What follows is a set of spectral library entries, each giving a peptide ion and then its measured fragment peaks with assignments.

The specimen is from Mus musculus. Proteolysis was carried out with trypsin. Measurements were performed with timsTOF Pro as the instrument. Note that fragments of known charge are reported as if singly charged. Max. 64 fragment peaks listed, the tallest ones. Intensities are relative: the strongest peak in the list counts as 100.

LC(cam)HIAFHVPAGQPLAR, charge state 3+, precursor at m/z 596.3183
mz 246.123 intens 4 = a2
mz 264.100 intens 5
mz 283.672 intens 3
mz 318.153 intens 3
mz 321.530 intens 4
mz 354.177 intens 5 = internal PAGQ
mz 356.171 intens 4 = internal AFH
mz 400.139 intens 3
mz 410.254 intens 3
mz 411.175 intens 9 = b3
mz 427.218 intens 7
mz 431.199 intens 4
mz 440.213 intens 18 = b7(2+)
mz 455.232 intens 3
mz 456.281 intens 5
mz 456.298 intens 4 = y4
mz 466.259 intens 5
mz 478.187 intens 5
mz 497.253 intens 3
mz 527.111 intens 3
mz 544.208 intens 4
mz 552.148 intens 3
mz 558.273 intens 5
mz 562.295 intens 3
mz 572.292 intens 6
mz 612.292 intens 4
mz 613.888 intens 4
mz 618.384 intens 3
mz 629.280 intens 6
mz 641.370 intens 15 = y6
mz 642.390 intens 5
mz 649.320 intens 8
mz 682.679 intens 5
mz 687.351 intens 8
mz 705.376 intens 6
mz 710.845 intens 4
mz 710.891 intens 4
mz 712.415 intens 6 = y7
mz 742.360 intens 8 = b6
mz 743.378 intens 12
mz 752.089 intens 4
mz 759.357 intens 3
mz 773.365 intens 3
mz 774.363 intens 5
mz 774.510 intens 3
mz 779.400 intens 3
mz 809.460 intens 100 = y8
mz 837.443 intens 12 = y15(2+)
mz 843.451 intens 4
mz 848.382 intens 4
mz 851.424 intens 17
mz 865.416 intens 4
mz 866.404 intens 4
mz 872.437 intens 4
mz 879.426 intens 15 = b7
mz 918.940 intens 2
mz 923.140 intens 4
mz 973.347 intens 4
mz 978.490 intens 3 = b8
mz 999.566 intens 2
mz 1099.548 intens 3
mz 1228.653 intens 8
mz 1377.770 intens 8
mz 2270.271 intens 6
Estimated probability: 99%

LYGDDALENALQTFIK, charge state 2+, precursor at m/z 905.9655
mz 249.156 intens 3 = a2
mz 260.193 intens 3 = y2
mz 302.149 intens 7
mz 351.200 intens 3
mz 355.233 intens 4
mz 426.311 intens 4
mz 435.269 intens 4
mz 444.207 intens 5
mz 449.203 intens 6 = b4
mz 451.137 intens 8
mz 454.305 intens 6
mz 472.200 intens 7
mz 472.251 intens 3
mz 508.311 intens 19 = y4
mz 514.301 intens 4
mz 528.310 intens 3
mz 546.222 intens 5 = b5-H2O
mz 553.362 intens 7
mz 564.224 intens 8 = b5
mz 607.271 intens 8 = a6
mz 617.253 intens 7 = b6-H2O
mz 627.334 intens 4
mz 635.266 intens 19 = b6
mz 636.369 intens 16 = y5
mz 668.407 intens 6
mz 671.350 intens 4
mz 703.329 intens 5
mz 720.357 intens 7 = a7
mz 730.332 intens 4 = b7-H2O
mz 748.348 intens 5 = b7
mz 749.352 intens 6
mz 749.452 intens 19 = y6
mz 764.312 intens 4
mz 770.400 intens 4
mz 783.413 intens 5
mz 787.365 intens 3
mz 792.941 intens 3
mz 820.484 intens 9 = y7
mz 842.397 intens 3
mz 857.476 intens 3
mz 859.401 intens 3
mz 877.397 intens 11 = b8
mz 897.456 intens 13 = precursor-NH3(2+)
mz 897.934 intens 3
mz 934.538 intens 29 = y8
mz 978.000 intens 3
mz 1028.627 intens 17
mz 1051.051 intens 3
mz 1063.577 intens 38 = y9
mz 1118.502 intens 3
mz 1175.554 intens 3 = b11
mz 1176.659 intens 10 = y10
mz 1247.686 intens 3 = y11
mz 1258.684 intens 8
mz 1357.751 intens 3
mz 1362.752 intens 4
mz 1567.859 intens 6
mz 1697.834 intens 4 = y15
mz 1697.958 intens 4
mz 1724.916 intens 9
mz 1810.923 intens 100 = precursor
mz 1811.053 intens 10
mz 2201.111 intens 14
mz 2313.194 intens 6
Estimated probability: 99%